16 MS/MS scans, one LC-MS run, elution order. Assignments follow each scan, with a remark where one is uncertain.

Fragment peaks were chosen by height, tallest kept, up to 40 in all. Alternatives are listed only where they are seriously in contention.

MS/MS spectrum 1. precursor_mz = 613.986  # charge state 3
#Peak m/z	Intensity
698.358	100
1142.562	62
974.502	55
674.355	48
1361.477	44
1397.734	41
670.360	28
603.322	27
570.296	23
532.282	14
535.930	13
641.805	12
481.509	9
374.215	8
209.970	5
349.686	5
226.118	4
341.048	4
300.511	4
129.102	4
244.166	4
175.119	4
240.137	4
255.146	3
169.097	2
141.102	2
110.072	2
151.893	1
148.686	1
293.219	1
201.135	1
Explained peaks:
b7	698.358
y12	974.502
y8	674.355
a7	670.360
y7	603.322
b6	570.296
y6	532.282
y4	374.215
b7(2+)	349.686
QP internal	226.118
y1	175.119
PA internal	169.097
PA-CO internal	141.102
Potential peptides:
#1 RTGSPAQPAGGSVAASAGAAR	90%

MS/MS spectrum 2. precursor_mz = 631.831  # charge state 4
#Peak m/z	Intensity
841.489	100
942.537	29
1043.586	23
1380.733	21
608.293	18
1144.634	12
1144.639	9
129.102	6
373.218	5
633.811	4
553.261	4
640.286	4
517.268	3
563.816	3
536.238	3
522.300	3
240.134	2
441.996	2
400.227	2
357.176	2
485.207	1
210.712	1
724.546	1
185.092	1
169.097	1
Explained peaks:
y8	841.489
y9	942.537
y10	1043.586
y11	1144.634
y3	373.218
PAAPSE internal	553.261
y11-H2O(2+)	563.816
y10(2+)	522.300
PAA internal	240.134
PS internal	185.092
PA internal	169.097
Potential peptides:
#1 IKPAAPSEEGSGGGAATTTPTAAKPTR	60%

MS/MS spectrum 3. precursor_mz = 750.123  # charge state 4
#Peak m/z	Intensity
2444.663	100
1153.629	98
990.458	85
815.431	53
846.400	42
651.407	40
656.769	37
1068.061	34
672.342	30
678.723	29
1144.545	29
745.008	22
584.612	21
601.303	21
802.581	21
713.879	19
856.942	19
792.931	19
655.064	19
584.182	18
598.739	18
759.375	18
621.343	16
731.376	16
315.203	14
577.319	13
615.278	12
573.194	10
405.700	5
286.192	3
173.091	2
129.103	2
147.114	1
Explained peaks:
y13	1153.629
b12	990.458
y10	815.431
b10	846.400
b8	672.342
b14	1144.545
b7	601.303
b9	759.375
a9	731.376
y3	315.203
y13(2+)	577.319
y1-H2O	129.103
y1	147.114
Potential peptides:
#1 RAASSAGASSSGPGAASGAAGGASPLQGGGGSGKPAK	90%

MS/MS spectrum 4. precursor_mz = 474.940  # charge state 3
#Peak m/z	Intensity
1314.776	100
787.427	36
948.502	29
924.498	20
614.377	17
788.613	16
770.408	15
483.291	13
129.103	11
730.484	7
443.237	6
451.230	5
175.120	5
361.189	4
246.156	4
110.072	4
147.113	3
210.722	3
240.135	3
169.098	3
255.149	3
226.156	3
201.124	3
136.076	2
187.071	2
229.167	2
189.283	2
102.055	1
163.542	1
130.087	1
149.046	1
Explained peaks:
y7	787.427
y8	924.498
y7-NH3	770.408
b2(2+)	129.103
y1	175.120
y2	246.156
imm H	110.072
imm E	102.055
Potential peptides:
#1 KKLEHGEELLAR	90%

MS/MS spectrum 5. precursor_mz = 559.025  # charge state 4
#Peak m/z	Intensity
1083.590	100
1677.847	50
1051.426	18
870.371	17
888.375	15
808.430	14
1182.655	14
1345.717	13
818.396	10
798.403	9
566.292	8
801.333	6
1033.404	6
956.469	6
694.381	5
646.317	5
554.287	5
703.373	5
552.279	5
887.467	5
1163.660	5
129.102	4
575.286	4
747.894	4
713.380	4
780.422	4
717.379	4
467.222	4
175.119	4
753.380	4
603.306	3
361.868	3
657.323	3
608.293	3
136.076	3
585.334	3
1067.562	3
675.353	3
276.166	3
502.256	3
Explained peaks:
y9	1083.590
b11	1051.426
b10	888.375
y10	1182.655
y11	1345.717
b9	801.333
b11-H2O	1033.404
y7	887.467
y1	175.119
y9(3+)	361.868
imm Y	136.076
y2	276.166
y4	502.256
Potential peptides:
#1 KGEEGGEGGSYVPVTQRPETR	90%
Likely co-fragmented peptide: RIAVENDGEKVEYR, 3+, precursor 559.96. Ions: y3 467.222, y4 566.292, y5 694.381, b7 798.403

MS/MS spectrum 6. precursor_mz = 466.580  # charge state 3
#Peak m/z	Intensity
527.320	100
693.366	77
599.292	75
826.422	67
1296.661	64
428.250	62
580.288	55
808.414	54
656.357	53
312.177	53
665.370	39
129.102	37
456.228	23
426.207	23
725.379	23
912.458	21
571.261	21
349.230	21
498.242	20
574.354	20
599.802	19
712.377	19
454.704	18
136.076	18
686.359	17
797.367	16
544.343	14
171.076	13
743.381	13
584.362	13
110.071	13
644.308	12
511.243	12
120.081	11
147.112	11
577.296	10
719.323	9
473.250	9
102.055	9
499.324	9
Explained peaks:
y5	599.292
y7	826.422
VNLT internal	428.250
y7-H2O	808.414
y2	312.177
b4-NH3	456.228
y4	498.242
y6	712.377
b6	686.359
imm H	110.071
b4	473.250
Potential peptides:
#1 KVMNVNLTADHR	90%

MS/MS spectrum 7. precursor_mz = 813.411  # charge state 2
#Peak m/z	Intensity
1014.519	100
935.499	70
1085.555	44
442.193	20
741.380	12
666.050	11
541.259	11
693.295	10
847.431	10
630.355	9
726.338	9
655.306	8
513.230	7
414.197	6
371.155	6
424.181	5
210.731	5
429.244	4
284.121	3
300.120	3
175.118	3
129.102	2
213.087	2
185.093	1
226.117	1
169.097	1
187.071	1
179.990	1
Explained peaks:
y12	1014.519
y13	1085.555
b5	442.193
b6	541.259
y8	630.355
PATDGA internal	513.230
a5	414.197
b4	371.155
b5-H2O	424.181
PDA internal	284.121
b3	300.120
y1-H2O	129.102
PD internal	213.087
b2	185.093
AP internal	169.097
DA internal	187.071
Potential peptides:
#1 SPDAAVAPATDGAAAAAAK	90%

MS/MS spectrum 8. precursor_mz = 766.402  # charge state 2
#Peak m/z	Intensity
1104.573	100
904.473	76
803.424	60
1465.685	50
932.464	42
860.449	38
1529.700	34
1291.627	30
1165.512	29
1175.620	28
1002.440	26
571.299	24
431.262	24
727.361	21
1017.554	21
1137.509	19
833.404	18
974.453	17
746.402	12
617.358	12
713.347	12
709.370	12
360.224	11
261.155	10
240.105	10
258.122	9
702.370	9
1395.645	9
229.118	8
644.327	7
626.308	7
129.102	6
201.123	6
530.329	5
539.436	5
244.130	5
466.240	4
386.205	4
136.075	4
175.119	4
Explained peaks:
y9	904.473
y8	803.424
y12	1175.620
y4	431.262
y10	1017.554
y7	746.402
y6	617.358
y3	360.224
y2	261.155
b2	229.118
y1-H2O	129.102
a2	201.123
y5	530.329
y2-NH3	244.130
Potential peptides:
#1 VEQASLTGESVAVNK	99%

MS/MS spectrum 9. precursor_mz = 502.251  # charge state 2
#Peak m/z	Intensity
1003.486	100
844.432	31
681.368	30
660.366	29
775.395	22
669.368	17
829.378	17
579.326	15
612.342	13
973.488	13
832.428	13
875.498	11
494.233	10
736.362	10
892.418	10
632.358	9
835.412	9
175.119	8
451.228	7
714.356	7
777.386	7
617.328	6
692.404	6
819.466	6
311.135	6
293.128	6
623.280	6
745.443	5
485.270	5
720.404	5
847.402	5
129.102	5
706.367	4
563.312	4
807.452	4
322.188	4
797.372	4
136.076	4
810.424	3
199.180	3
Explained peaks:
b7	829.378
y4	494.233
y6	736.362
y1	175.119
b6	714.356
y5	623.280
Potential peptides:
#1 (-17.03)-QRLEGFDR	90%

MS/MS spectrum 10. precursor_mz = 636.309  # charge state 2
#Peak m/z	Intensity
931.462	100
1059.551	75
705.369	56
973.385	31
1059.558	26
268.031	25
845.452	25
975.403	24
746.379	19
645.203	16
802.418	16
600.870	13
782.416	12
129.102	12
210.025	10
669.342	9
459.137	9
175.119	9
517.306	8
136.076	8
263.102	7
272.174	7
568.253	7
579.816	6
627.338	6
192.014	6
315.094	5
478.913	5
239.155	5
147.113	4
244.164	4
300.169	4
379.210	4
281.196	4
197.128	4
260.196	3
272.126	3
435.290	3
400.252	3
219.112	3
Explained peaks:
y7	705.369
y1	175.119
y3	379.210
a2	197.128
Potential peptides:
#1 (-17.03)-QLNNNPGTAFGR	90%

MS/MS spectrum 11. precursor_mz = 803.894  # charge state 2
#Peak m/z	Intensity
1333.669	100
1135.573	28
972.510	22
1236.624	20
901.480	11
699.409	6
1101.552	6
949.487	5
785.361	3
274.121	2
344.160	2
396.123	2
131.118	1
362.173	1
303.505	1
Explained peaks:
y12	1333.669
y10	1135.573
y9	972.510
y11	1236.624
y8	901.480
y6	699.409
b2	274.121
PTY-H2O internal	344.160
PTY internal	362.173
Potential peptides:
#1 LC(+57.02)PTYASDINSPLR	90%

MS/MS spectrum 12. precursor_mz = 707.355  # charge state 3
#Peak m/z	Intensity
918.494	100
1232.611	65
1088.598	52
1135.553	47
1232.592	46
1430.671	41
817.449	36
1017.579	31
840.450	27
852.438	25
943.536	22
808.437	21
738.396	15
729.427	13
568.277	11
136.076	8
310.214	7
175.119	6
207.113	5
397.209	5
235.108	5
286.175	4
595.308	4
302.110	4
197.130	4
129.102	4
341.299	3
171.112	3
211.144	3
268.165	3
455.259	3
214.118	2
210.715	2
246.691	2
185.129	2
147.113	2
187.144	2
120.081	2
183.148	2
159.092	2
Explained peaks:
y10	1232.611
y9	1135.553
y6	852.438
y9(2+)	568.277
imm Y	136.076
y1	175.119
a2	207.113
PTPT internal	397.209
b2	235.108
Potential peptides:
#1 AYVSAPTPTPPADC(+57.02)QLYLR	90%

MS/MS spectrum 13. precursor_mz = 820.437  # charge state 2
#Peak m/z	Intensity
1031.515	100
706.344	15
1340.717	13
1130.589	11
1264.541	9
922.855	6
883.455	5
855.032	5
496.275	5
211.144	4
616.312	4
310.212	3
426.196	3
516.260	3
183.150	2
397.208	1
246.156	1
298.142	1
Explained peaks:
y11	1031.515
y8	706.344
y14	1340.717
y12	1130.589
IP internal	211.144
PIV internal	310.212
y11(2+)	516.260
IP-CO internal	183.150
b4	397.208
Potential peptides:
#1 ADIPIVPLDGSGGSSVR	90%

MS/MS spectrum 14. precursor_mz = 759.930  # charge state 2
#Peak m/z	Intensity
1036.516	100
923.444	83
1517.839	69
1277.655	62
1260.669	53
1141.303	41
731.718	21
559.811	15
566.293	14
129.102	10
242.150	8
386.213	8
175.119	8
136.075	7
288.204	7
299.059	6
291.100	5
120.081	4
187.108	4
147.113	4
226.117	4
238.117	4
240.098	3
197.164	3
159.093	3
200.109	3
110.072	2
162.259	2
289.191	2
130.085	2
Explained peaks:
y8	1036.516
y7	923.444
y10	1277.655
y10-NH3	1260.669
IQ internal	242.150
y1	175.119
imm Y	136.075
y2	288.204
Potential peptides:
#1 KIQLLYLDDEIR	90%

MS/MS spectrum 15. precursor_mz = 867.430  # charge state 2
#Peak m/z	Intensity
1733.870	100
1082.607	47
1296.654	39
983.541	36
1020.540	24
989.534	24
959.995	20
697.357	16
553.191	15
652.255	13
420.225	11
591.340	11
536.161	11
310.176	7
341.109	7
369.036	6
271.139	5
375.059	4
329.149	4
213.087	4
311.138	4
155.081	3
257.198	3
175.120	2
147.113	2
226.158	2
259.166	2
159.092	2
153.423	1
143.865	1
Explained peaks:
y8	1082.607
y7	983.541
b5	553.191
b6	652.255
y3-H2O	420.225
y9(2+)	591.340
b5-NH3	536.161
y2	310.176
b3	341.109
y1	147.113
Potential peptides:
#1 (-17.03)-QDNPDVVFRLEQYK	90%

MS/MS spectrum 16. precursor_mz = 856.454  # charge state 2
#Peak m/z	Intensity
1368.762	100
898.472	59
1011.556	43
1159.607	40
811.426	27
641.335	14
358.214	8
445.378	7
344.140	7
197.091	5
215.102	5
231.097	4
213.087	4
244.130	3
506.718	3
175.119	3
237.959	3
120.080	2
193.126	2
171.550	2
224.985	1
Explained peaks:
y12	1368.762
y8	898.472
y9	1011.556
y5	641.335
PLF internal	358.214
b2-H2O	197.091
b2	215.102
TE internal	231.097
TE-H2O internal	213.087
y1	175.119
imm F	120.080
Potential peptides:
#1 (+42.01)-ATEPLFISGISHIER	90%

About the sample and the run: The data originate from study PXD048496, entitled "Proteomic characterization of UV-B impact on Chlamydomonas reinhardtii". The biological source of the sample is Chlamydomonas reinhardtii. The study examines how UV-B exposure changes the proteome of the green alga Chlamydomonas reinhardtii, with attention to photoprotection and light-harvesting complex proteins. Cells were exposed to UV-B or kept under a UV-B-blocking filter, both under dim white light, for 16 h, in three biological replicates each. The proteins were cleaved with trypsin. Instrument used: Q Exactive HF.